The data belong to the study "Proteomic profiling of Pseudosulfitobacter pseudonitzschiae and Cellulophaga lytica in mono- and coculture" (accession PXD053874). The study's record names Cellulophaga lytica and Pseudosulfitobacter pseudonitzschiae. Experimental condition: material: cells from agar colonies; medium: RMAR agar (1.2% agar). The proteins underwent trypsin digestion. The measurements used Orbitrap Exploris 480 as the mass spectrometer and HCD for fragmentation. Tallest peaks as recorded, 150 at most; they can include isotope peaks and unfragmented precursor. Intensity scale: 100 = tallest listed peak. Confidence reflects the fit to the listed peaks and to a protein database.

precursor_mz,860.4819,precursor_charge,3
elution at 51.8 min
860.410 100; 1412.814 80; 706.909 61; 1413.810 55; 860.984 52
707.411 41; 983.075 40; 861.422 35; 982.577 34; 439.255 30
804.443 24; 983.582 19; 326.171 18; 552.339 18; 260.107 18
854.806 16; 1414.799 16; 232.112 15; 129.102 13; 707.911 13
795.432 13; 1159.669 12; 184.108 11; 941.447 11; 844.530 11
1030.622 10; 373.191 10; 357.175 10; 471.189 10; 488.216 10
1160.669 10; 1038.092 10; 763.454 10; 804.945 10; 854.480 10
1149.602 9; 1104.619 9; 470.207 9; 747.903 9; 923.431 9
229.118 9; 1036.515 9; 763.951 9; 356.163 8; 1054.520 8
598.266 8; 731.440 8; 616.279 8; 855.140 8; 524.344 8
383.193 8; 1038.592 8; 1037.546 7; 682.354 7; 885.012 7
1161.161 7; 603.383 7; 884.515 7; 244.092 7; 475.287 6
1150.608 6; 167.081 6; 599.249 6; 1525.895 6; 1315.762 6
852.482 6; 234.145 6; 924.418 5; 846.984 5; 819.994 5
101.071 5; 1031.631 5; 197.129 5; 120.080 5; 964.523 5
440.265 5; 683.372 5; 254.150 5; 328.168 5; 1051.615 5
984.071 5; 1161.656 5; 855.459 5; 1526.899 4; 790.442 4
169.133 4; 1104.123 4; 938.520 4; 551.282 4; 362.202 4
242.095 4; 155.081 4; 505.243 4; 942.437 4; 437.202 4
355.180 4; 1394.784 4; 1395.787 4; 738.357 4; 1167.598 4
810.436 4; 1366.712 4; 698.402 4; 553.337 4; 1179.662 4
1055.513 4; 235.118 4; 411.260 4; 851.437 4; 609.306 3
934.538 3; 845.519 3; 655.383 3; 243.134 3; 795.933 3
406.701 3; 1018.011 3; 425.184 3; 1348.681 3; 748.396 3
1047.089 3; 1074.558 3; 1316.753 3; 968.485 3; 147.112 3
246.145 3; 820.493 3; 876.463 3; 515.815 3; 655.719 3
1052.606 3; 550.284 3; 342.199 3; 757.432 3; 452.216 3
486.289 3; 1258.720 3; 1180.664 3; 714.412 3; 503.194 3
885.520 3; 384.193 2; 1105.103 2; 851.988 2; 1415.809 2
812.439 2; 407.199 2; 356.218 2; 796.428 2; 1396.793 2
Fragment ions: 147.11 y1 | 234.15 y2 | 362.20 y3 | 475.29 y4 | 603.38 y5 | 731.44 y6 | 844.53 y7 | 1030.62 y9 | 515.82 y9²⁺ | 1159.67 y10 | 1258.72 y11 | 1315.76 y12 | 1412.81 y13 | 706.91 y13²⁺ | 1525.90 y14 | 763.45 y14²⁺ | 819.99 y15²⁺ | 884.52 y16²⁺ | 982.58 y18²⁺ | 1104.12 y20²⁺ | 260.11 b2 | 373.19 b3 | 488.22 b4 | 616.28 b5 | 941.45 b8 | 1054.52 b9 | 1167.60 b10 | 129.10 y1-H2O | 714.41 y6-NH3 | 1394.78 y13-H2O | 698.40 y13-NH3²⁺ | 1038.09 y19-NH3²⁺ | 242.10 b2-H2O | 355.18 b3-H2O | 356.16 b3-NH3 | 470.21 b4-H2O | 471.19 b4-NH3 | 598.27 b5-H2O | 599.25 b5-NH3 | 923.43 b8-H2O | 924.42 b8-NH3 | 1036.52 b9-H2O | 1149.60 b10-H2O | 101.07 a1 | 232.11 a2 | 854.48 precursor-H2O³⁺ | 155.08 internal PG | 169.13 internal PV-CO | 197.13 internal PV | 229.12 internal ID | 243.13 internal EL | 244.09 internal DQ | 254.15 internal PGV | 326.17 internal PVE | 342.20 internal VEL | 356.22 internal ELL | 357.18 internal IDQ | 383.19 internal PGVE | 439.26 internal PVEL | 552.34 internal PVELL | 384.19 internal PGVE M+1 | 553.34 internal PVELL M+1 | 707.41 y13²⁺ M+1 | 707.91 y13²⁺ M+2 | 763.95 y14²⁺ M+1 | 820.49 y15²⁺ M+1 | 885.01 y16²⁺ M+1 | 885.52 y16²⁺ M+2 | 983.08 y18²⁺ M+1 | 983.58 y18²⁺ M+2 | 1031.63 y9 M+1 | 1038.59 y19-NH3²⁺ M+1 | 1104.62 y20²⁺ M+1 | 1150.61 b10-H2O M+1 | 1160.67 y10 M+1 | 1395.79 y13-H2O M+1 | 1396.79 y13-H2O M+2 | 1413.81 y13 M+1 | 1526.90 y14 M+1
Likeliest peptide: QMIDQPVELLPGVESVLQKLQSK (prob. 99%)
Molecular formula: C114H195N29O36S
Monoisotopic mass: 2578.4040 Da
Error: +7.7 ppm
Bond coverage: 19 of 22
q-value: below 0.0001
Organism: Cellulophaga lytica
Precursor neutral mass: 2578.424 Da
Stretches of unproven order: Q1-M2, P6-V7, S15-V16